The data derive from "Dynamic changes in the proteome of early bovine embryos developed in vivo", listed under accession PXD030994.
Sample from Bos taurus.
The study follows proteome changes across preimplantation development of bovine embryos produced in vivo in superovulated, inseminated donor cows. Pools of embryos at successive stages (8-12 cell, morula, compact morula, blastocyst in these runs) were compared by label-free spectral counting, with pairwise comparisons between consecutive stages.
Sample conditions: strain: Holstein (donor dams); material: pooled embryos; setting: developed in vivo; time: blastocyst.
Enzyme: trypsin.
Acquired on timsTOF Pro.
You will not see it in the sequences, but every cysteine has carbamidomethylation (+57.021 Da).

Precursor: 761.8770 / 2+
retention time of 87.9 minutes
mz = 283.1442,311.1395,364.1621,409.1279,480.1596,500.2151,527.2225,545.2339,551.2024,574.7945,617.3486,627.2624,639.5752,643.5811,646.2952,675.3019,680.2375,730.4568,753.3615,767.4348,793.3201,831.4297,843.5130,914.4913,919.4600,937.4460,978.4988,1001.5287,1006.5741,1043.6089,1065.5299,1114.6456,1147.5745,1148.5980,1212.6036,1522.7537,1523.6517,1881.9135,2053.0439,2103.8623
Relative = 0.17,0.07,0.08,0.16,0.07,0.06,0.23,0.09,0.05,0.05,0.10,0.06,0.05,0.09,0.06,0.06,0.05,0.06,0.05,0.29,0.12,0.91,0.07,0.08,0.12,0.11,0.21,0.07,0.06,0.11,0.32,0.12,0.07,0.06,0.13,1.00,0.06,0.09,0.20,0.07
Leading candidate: FYFSFPGEILM[Oxidation]R 0.90
Mods: oxidation on M11
Formula: C74H103N15O18S
Theoretical neutral mass: 1521.7326 Da
Precursor mass error: +4.5 ppm
Source protein: Excitatory amino acid transporter 3 (SLC1A1, Q95135)
Location: 50-61
Residues whose order the peaks leave open: F1-Y2, P6-R12
Peak identities:
ion	m/z
a2	283.1442
b2	311.1395
b4-H2O	527.2225
b4	545.2339
precursor-NH3²⁺	753.3615
y7-CH4SO	767.4348
y7	831.4297
y8	978.4988
y9-CH4SO	1001.5287
y9	1065.5299
y10-CH4SO	1148.5980
y10	1212.6036